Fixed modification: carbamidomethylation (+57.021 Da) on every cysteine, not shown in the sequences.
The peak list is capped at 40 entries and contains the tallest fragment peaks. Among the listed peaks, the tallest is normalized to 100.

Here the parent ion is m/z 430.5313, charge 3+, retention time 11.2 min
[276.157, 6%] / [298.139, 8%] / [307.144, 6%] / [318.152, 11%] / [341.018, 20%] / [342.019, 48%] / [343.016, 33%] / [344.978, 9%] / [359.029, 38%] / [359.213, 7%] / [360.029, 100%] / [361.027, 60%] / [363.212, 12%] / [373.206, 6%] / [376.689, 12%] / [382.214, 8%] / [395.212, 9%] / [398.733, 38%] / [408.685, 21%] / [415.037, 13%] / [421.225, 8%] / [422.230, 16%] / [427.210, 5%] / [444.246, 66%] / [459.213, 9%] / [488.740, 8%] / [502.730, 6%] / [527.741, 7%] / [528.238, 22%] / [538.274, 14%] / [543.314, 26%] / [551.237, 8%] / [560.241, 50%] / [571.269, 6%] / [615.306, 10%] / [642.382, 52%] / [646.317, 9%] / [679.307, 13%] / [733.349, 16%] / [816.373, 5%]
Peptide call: GIDSTHDEM(ox)LR 90%
Monoisotopic mass: 1288.5718 Da | Precursor mass error: +0.2 ppm | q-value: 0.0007 | Taxon: Myxococcus xanthus | Observed mass: 1288.572 Da | Peptide ends: one end was not made by the enzyme
Annotated peaks:
[276.157, 6%] = n/a / [298.139, 8%] = n/a / [307.144, 6%] = n/a / [318.152, 11%] = n/a / [341.018, 20%] = n/a / [342.019, 48%] = n/a / [343.016, 33%] = n/a / [344.978, 9%] = n/a / [359.029, 38%] = n/a / [359.213, 7%] = n/a / [360.029, 100%] = n/a / [361.027, 60%] = n/a / [363.212, 12%] = n/a / [373.206, 6%] = n/a / [376.689, 12%] = y6-CH4SO²⁺ / [382.214, 8%] = n/a / [395.212, 9%] = n/a / [398.733, 38%] = n/a / [408.685, 21%] = y6²⁺ / [415.037, 13%] = n/a / [421.225, 8%] = n/a / [422.230, 16%] = n/a / [427.210, 5%] = y7-CH4SO²⁺ / [444.246, 66%] = n/a / [459.213, 9%] = y7²⁺ / [488.740, 8%] = n/a / [502.730, 6%] = y8²⁺ / [527.741, 7%] = n/a / [528.238, 22%] = n/a / [538.274, 14%] = n/a / [543.314, 26%] = n/a / [551.237, 8%] = y9-H2O²⁺ / [560.241, 50%] = y9²⁺ / [571.269, 6%] = n/a / [615.306, 10%] = n/a / [642.382, 52%] = n/a / [646.317, 9%] = n/a / [679.307, 13%] = y5 / [733.349, 16%] = n/a / [816.373, 5%] = y6

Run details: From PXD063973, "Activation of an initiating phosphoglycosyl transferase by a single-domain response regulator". Source organism: Myxococcus xanthus DK 1622. Sample conditions: strain: DK1622 background; material: cells. The protein sample was treated with trypsin for digestion. Fragmentation: HCD; instrument: Orbitrap Exploris 480.